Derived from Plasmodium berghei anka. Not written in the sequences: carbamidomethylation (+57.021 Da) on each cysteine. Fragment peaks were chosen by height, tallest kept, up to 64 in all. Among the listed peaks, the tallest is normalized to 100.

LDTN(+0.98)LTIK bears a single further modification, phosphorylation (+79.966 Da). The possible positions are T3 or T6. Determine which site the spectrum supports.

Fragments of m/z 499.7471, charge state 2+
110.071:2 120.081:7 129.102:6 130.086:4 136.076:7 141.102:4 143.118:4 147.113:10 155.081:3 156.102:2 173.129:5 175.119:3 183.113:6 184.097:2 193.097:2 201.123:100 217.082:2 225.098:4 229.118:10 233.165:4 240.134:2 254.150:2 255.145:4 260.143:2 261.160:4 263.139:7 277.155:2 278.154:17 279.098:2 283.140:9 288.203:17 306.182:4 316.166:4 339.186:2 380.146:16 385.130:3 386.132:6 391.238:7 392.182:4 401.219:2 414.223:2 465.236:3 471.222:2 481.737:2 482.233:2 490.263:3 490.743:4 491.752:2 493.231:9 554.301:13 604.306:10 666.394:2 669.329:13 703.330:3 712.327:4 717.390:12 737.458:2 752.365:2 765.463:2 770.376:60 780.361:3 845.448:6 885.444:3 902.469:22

The site is T6, that is, LDTN(+0.98)LT(+79.97)IK. Fits T6, not T3: y4 at 554.301 and y5 at 669.329.

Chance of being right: 0.98
Assigned peaks: y1 147.113, y4 554.301, y5 669.329, y6 770.376, b2 229.118, y1-H2O 129.102, y1-NH3 130.086, y6-H2O 752.365, a2 201.123, prec-H2O^2+ 490.743, int DT 217.082